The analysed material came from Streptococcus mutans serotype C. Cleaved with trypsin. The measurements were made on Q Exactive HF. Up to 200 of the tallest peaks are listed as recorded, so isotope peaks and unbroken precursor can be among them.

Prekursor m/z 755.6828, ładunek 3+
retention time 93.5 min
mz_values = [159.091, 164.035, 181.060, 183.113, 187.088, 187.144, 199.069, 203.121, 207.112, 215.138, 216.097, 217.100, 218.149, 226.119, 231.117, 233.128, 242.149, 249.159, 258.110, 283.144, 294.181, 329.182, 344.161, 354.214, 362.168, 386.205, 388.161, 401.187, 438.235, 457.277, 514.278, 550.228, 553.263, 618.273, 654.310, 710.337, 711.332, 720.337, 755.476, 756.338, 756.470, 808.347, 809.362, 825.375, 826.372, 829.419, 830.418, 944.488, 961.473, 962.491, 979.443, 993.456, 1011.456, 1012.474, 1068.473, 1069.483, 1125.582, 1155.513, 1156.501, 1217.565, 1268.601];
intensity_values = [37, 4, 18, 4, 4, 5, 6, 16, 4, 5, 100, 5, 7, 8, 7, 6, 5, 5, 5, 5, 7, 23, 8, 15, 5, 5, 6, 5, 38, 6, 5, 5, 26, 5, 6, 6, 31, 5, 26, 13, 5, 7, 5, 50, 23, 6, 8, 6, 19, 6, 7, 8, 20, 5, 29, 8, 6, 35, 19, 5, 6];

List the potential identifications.
- SQIYSGPYTLSGWNGTN(deam)GSFK - very high

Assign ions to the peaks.
216.097 b2, 825.375 y8, 438.235 y4, 159.091 immonium W, 1155.513 y11, 711.332 y7, 1068.473 y10, 553.263 y5, 826.372 y8 iso1, 329.182 b3, 1011.456 y9, 1069.483 y10 iso1, 808.347 y8-NH3, 294.181 y2, 654.310 y6, 199.069 b2-NH3, 1268.601 y12, 187.144 internal-TL-CO, 242.149 internal-QI, 215.138 internal-TL, 217.100 b2 iso1